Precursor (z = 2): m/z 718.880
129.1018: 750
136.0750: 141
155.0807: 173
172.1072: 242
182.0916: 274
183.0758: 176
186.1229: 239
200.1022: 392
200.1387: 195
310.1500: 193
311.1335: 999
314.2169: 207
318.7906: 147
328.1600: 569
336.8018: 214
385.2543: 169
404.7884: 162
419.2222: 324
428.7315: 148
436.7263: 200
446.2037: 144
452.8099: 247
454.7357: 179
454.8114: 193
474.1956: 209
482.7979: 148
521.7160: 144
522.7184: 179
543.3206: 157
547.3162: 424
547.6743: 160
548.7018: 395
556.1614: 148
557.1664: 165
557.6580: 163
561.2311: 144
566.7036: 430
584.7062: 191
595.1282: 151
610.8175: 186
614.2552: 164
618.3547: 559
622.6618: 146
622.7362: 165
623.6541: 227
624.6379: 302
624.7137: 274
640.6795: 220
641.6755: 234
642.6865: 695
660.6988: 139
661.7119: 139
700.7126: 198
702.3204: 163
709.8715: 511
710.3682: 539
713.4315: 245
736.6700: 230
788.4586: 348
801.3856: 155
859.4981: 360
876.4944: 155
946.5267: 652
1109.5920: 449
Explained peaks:
mz,ion
136.0750,Y immonium
172.1072,a2
182.0916,b2-H2O
183.0758,b2-NH3
186.1229,int. KG
200.1022,b2
200.1387,int. AK
310.1500,b3-H2O
311.1335,b3-NH3
314.2169,int. KGK
328.1600,b3
385.2543,int. AKGK
419.2222,y5
474.1956,b4-NH3
547.3162,y6
561.2311,b5-NH3
610.8175,y13-NH3^2
618.3547,y7
702.3204,b7-H2O
709.8715,precursor-H2O^2
710.3682,precursor-NH3^2
788.4586,y9
801.3856,b8-H2O
859.4981,y10
946.5267,y11
1109.5920,y12
Candidate: QAQYSAAVAKGKSAG
Est. probability: 0.99
Could also be: none
Modified residues: none; Theoretical neutral mass: 1435.7419 Da; Cleavages seen: 8 of 14; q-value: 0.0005; Precursor neutral mass: 1435.745 Da

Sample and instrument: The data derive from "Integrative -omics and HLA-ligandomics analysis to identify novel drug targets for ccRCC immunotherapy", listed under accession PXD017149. The sample comes from Homo sapiens. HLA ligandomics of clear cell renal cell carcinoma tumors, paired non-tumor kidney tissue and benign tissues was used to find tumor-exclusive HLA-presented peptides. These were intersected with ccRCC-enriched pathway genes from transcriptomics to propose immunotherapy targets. A protease was not used on the sample before the peptides were measured. Which instrument and fragmentation? LTQ Orbitrap and HCD.